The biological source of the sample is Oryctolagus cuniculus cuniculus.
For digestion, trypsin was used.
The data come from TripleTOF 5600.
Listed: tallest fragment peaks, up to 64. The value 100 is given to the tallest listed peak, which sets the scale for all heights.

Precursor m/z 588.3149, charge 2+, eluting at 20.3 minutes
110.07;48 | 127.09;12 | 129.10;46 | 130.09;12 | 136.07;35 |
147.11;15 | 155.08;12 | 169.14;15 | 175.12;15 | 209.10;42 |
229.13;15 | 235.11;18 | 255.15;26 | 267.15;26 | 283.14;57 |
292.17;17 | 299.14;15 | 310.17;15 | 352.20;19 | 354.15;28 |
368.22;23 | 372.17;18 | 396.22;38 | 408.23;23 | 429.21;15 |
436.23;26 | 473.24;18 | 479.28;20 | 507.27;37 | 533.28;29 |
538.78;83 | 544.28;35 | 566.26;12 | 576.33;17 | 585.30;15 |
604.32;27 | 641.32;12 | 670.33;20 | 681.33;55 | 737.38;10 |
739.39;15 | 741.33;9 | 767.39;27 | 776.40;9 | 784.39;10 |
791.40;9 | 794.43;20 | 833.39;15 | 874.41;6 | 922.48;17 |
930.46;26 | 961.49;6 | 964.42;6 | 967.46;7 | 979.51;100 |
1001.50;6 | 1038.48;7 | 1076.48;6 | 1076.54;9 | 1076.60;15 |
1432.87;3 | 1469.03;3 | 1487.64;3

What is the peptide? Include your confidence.
VPGGAIHAYYK (confidence 0.99)

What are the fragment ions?
immonium H 110.07
y1-H2O+ 129.10
y1-NH3+ 130.09
immonium Y 136.07
a2+ 169.14
int(PGGA) 283.14
y2-H2O+ 292.17
y2+ 310.17
b8++ 352.20
int(HAY) 372.17
int(PGGAI) 396.22
y3+ 473.24
int(PGGAIH) 533.28
y10++ 538.78
y4+ 544.28
y5+ 681.33
y6+ 794.43
y8+ 922.48
y9+ 979.51
y10+ 1076.54